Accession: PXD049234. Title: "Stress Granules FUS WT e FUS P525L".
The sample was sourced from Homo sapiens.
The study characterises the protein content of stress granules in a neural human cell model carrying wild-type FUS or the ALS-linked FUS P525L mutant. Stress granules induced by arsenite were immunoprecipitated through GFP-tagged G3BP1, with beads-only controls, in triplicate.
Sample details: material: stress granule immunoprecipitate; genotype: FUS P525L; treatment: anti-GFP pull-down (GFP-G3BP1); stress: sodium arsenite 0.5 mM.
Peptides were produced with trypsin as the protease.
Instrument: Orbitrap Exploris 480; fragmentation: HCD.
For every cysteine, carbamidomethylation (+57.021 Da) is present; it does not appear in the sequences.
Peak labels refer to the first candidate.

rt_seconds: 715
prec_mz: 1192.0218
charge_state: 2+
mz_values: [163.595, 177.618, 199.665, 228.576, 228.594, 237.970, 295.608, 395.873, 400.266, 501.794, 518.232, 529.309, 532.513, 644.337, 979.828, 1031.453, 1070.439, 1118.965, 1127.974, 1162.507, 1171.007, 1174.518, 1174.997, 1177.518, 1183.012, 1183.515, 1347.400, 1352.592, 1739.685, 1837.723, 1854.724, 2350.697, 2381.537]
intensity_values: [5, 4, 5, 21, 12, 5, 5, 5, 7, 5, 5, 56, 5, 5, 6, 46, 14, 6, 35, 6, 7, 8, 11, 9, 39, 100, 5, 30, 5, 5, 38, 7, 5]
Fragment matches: 400.266 y_3 | 529.309 y_4 | 644.337 y_5 | 1352.592 y_13 | 1031.453 b_9 | 1739.685 b_17 | 1854.724 b_18 | 1070.439 b_20++ | 1118.965 b_21++ | 1837.723 b_18-NH3 | 1183.012 precursor-H2O++ | 1183.515 precursor-NH3++
Putative peptide: RQNQQSSSDSGSSSSSEDERPK - 90%
Modifications: none; Molecular formula: C89H147N33O44; Bonds covered: 6 of 21; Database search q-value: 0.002; Measured neutral mass: 2382.029 Da; Order not shown by the fragments: R1-D9, S10-E17